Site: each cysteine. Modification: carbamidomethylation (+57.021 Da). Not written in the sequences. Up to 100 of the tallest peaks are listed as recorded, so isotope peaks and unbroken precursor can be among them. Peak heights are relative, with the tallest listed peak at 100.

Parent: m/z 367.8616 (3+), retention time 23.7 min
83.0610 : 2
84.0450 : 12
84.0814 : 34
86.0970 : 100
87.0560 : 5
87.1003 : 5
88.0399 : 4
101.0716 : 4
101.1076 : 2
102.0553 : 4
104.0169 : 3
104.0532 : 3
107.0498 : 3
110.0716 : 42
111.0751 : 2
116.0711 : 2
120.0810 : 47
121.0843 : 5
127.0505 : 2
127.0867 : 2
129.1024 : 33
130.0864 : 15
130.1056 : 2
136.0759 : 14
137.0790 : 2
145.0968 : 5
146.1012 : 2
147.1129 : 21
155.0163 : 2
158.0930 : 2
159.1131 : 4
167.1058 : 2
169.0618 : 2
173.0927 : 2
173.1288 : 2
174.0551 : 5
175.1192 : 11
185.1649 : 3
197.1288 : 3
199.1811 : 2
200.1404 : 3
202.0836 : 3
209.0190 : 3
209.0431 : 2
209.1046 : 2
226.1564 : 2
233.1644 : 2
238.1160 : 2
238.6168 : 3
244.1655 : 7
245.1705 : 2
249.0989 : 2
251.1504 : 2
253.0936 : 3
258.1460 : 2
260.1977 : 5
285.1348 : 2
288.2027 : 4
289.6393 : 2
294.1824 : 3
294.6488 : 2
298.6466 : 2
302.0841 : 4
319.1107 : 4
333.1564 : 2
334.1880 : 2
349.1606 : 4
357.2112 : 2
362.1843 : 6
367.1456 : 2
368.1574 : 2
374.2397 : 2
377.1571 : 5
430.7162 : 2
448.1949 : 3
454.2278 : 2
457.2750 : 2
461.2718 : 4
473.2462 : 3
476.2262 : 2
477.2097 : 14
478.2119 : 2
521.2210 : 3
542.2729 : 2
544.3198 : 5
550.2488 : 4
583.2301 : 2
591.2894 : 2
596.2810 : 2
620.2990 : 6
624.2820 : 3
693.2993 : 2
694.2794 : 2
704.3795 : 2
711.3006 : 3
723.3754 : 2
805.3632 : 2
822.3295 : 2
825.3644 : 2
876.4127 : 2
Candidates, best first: {"QLHDFSNLK": "99%"}
Modifications: none | Chemical formula: C49H76N14O15 | Monoisotopic mass: 1100.5615 Da | Matched intensity: 66% | Observed mass: 1100.563 Da
Annotated peaks: imm. L/I at 86.0970 | imm. F at 120.0810 | imm. H at 110.0716 | imm. K-NH3 at 84.0814 | y1-H2O at 129.1024 | y1 at 147.1129 | y1-NH3 at 130.0864 | b4-NH3 at 477.2097 | imm. Q-NH3 at 84.0450 | y6++ at 362.1843 | imm. L/I 13C at 87.1003 | imm. F 13C at 121.0843 | imm. N at 87.0560 | y2 at 260.1977 | a1 at 101.0716 | y4 at 461.2718 | imm. D at 88.0399 | internal-HD at 253.0936 | b5-NH3 at 624.2820 | b4-H2O++ at 238.6168 | internal-SN at 202.0836 | b4-H2O at 476.2262 | b4-NH3 13C at 478.2119 | internal-LH at 251.1504 | imm. K at 101.1076 | y3-NH3 at 357.2112 | y3 at 374.2397 | imm. H 13C at 111.0751 | y1-H2O 13C at 130.1056 | y7++ at 430.7162

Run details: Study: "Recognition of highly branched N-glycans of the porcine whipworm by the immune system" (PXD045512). Species of origin: Trichuris suis. Digestion protease: trypsin. The mass spectrometer was Q Exactive.